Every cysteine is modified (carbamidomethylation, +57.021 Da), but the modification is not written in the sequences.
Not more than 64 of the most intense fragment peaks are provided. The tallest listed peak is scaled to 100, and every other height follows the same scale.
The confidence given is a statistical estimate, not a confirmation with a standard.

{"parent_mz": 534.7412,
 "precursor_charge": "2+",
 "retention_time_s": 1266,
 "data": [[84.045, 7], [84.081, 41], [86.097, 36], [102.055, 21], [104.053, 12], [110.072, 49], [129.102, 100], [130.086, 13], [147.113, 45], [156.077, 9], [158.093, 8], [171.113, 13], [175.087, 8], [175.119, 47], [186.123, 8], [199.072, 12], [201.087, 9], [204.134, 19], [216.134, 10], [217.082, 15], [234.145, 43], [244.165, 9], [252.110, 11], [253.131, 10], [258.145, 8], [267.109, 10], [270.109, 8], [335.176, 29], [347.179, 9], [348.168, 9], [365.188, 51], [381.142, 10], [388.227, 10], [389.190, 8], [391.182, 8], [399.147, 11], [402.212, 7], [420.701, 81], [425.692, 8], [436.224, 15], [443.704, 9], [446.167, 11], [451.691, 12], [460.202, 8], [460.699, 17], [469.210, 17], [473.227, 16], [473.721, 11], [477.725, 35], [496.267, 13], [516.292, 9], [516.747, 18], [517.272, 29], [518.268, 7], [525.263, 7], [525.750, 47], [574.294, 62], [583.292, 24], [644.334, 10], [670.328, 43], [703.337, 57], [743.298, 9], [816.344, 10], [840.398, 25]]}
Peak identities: 84.045 is a1, 102.055 is imm E, 110.072 is imm H, 156.077 is y1, 253.131 is y2, 270.109 is b3, 381.142 is b4-H2O, 391.182 is y7-H2O++, 399.147 is b4, 443.704 is y8++, 496.267 is y4, 583.292 is y5, 670.328 is y6, 816.344 is b8
Assignment: [Gln->pyro-Glu]-QASESSSRPH (confidence 0.99)
Modified residues: cyclisation to pyroglutamate on the N-terminus
Mass error: +4.3 ppm
Backbone bonds with an ion: 7 of 9
Protein match: Uridine-cytidine kinase 2 (UCK2, Q9BZX2)
Residues: 252-261
Precursor neutral mass: 1067.468 Da
Stretches of unproven order: Q1-A2, S7-R8

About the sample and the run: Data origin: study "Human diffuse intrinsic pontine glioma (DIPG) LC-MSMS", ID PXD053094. The biological material was derived from Homo sapiens. Sample details: material: anti-Flag immunoprecipitate from whole-cell lysate; extract: Flag affinity pull-down, SDS-PAGE gel bands. Cleaved with trypsin. How were the spectra acquired? On Q Exactive HF, using HCD.